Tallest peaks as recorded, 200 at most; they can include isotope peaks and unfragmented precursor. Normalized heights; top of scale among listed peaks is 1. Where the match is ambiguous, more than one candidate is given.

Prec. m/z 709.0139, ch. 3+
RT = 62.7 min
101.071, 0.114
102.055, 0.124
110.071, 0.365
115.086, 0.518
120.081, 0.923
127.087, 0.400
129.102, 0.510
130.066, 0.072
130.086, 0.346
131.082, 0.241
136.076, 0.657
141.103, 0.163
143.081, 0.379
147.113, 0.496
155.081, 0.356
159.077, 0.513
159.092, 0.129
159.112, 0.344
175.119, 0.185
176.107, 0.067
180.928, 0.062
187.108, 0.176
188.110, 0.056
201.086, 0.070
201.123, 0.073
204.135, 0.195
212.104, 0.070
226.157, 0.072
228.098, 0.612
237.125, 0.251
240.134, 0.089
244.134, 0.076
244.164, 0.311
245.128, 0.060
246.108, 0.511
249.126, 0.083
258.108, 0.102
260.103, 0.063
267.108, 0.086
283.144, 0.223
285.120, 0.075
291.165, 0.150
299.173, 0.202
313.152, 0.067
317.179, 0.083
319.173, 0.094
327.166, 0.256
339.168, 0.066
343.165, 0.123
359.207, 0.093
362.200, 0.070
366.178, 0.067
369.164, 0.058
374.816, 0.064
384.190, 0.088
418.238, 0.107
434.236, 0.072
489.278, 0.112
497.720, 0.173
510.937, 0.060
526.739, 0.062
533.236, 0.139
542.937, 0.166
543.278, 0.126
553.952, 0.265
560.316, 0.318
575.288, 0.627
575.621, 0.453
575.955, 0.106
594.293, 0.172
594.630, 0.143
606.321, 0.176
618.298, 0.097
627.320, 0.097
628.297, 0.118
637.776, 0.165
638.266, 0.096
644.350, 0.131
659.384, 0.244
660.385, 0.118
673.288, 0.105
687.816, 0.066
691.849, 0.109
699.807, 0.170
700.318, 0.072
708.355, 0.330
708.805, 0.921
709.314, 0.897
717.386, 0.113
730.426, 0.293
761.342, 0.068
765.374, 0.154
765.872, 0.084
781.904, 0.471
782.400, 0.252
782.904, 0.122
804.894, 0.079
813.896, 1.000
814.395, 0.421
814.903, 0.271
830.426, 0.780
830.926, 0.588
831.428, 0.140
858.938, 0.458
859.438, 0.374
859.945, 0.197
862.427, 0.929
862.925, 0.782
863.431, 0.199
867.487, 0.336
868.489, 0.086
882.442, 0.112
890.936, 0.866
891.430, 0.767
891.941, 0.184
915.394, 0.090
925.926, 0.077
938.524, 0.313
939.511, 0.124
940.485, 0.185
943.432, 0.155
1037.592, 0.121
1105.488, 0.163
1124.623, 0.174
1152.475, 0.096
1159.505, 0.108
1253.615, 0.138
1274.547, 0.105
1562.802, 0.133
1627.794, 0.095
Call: SASVGPPM(+15.99)EESVAHAVAAVGSR (confidence 99%)
Monoisotopic mass: 2124.0270 Da
Precursor mass error: -3.3 ppm
Intensity explained: 46%
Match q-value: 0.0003
Protein match: Multiple epidermal growth factor-like domains protein 8 (MEGF8, Q7Z7M0)
Neutral mass: 2124.020 Da
Explained peaks: 102.055: imm E, 110.071: imm H, 131.082: a(2), 159.077: b(2), 175.119: y(1), 228.098: b(3)-H2O, 245.128: y(2)-NH3, 246.108: b(3), 299.173: int AAVG, 319.173: y(3), 327.166: b(4)-H2O, 384.190: b(5)-H2O, 418.238: y(4), 434.236: y(9)²⁺, 489.278: y(5), 560.316: y(6), 627.320: y(19)³⁺, 659.384: y(7), 660.385: y(7) isotope, 691.849: y(14)²⁺, 730.426: y(8), 765.374: y(15)²⁺, 765.872: y(15)²⁺ isotope, 781.904: y(16)-CH4SO²⁺, 782.400: y(16)-CH4SO²⁺ isotope, 782.904: y(16)-CH4SO²⁺ 2nd isotope, 804.894: y(16)-H2O²⁺, 813.896: y(16)²⁺, 814.395: y(16)²⁺ isotope, 814.903: y(16)²⁺ 2nd isotope, 830.426: y(17)-CH4SO²⁺, 830.926: y(17)-CH4SO²⁺ isotope, 831.428: y(17)-CH4SO²⁺ 2nd isotope, 858.938: y(18)-CH4SO²⁺, 859.438: y(18)-CH4SO²⁺ isotope, 859.945: y(18)-CH4SO²⁺ 2nd isotope, 862.427: y(17)²⁺, 862.925: y(17)²⁺ isotope, 863.431: y(17)²⁺ 2nd isotope, 867.487: y(9), 868.489: y(9) isotope, 890.936: y(18)²⁺, 938.524: y(10), 940.485: y(19)²⁺, 1037.592: y(11), 1124.623: y(12), 1562.802: y(16)-CH4SO

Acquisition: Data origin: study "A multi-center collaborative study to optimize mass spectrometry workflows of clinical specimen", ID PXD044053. The sample is from Homo sapiens. Digestion enzyme: trypsin. Frag. method: HCD.